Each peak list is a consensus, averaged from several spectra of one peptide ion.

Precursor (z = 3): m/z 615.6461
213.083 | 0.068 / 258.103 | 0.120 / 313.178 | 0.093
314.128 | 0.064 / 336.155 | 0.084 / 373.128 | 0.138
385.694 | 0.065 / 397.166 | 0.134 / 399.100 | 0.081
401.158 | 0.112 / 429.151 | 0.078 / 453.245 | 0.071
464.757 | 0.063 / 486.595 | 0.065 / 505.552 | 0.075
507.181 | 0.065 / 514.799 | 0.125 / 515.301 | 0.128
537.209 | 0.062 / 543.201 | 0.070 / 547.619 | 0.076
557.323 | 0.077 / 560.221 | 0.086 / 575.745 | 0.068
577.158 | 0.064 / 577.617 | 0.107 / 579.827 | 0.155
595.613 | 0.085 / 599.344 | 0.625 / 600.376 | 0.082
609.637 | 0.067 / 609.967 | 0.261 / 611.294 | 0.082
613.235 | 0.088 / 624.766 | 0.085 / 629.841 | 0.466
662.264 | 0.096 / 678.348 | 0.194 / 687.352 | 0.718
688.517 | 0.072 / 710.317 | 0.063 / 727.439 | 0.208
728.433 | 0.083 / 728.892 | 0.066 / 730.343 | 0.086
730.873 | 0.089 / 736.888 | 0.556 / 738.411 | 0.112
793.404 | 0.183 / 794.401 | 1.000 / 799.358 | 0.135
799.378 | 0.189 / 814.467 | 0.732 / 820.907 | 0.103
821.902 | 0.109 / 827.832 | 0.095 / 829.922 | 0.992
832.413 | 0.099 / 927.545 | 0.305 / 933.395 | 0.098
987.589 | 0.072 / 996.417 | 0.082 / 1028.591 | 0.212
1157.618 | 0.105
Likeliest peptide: GEADVDTETISKPDVIR - 99%
Modifications: none; Elemental formula: C77H129N21O31; Intensity explained: 67%; Bonds covered: 11 of 16; Stretches of unproven order: G1-E2, P13-R17
Peak annotations: 213.083 (internal PD), 258.103 (b3), 313.178 (internal SKP), 373.128 (b4), 401.158 (internal ADVD), 514.799 (y9^2), 515.301 (y9^2 iso1), 599.344 (y5), 609.637 (prec-18^3), 609.967 (prec-17^3), 629.841 (y11^2), 678.348 (y12-18^2), 687.352 (y12^2), 727.439 (y6), 728.433 (y6 iso1), 736.888 (y13^2), 794.401 (y14^2), 814.467 (y7), 820.907 (y15-18^2), 829.922 (y15^2), 927.545 (y8), 1028.591 (y9), 1157.618 (y10)

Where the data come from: This one is from Zea mays. For these spectra the fragmentation method was CID.